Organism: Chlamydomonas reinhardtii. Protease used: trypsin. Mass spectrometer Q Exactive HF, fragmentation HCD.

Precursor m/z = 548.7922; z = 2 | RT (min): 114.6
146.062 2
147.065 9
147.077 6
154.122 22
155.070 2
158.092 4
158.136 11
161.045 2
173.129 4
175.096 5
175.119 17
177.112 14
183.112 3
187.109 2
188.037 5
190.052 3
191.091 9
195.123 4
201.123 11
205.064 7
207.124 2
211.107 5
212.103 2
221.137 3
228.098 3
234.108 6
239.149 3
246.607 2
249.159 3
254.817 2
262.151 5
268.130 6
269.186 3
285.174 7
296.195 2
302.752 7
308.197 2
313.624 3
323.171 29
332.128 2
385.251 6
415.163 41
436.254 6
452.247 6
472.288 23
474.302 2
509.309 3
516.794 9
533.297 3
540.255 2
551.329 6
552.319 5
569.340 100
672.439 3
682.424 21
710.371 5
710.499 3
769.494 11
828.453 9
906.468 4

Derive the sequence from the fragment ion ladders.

Given a precursor m/z of 548.7922 and a charge of 2+, the neutral mass equals 1095.570 Da.

In the y series, reading runs from the C-terminus and begins at water plus a proton (19.018):
y1 175.119: +156.101 = R
y2 262.151: +87.032 = S
y4 472.288: +210.137 = a gap (could be L/I + P, in either order)
y5 569.340: +97.052 = P
y6 682.424: +113.084 = L/I
From the last y ion up to MH+: 414.15 = a gap of unknown composition

Start at 1.007 (a proton) and follow the b series from the N-terminus:
b? 211.107: +210.100 = a gap of unknown composition
b? 268.130: +57.023 = G
b? 415.163: +147.033 = M(+15.99)

Result: <210.100>GM(ox)LP<210.137>SR, incomplete where a mass is shown. L = Leu or Ile.

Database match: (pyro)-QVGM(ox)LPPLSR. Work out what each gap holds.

210.100: (pyro)-QV, 210.100 by calculation
210.137: PL, 210.137 by calculation
Total: 1095.575 Da calculated, 1095.570 Da from the precursor.

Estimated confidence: 0.99
Matched peaks:
158.09,y1-NH3
173.13,LS-CO internal
175.12,y1
183.11,a2
201.12,LS internal
205.06,GM(ox) internal
211.11,b2
262.15,y2
268.13,b3
285.17,y5^2
308.20,LPP internal
415.16,b4
472.29,y4
516.79,prec-CH4SO^2
551.33,y5-H2O
552.32,y5-NH3
569.34,y5
682.42,y6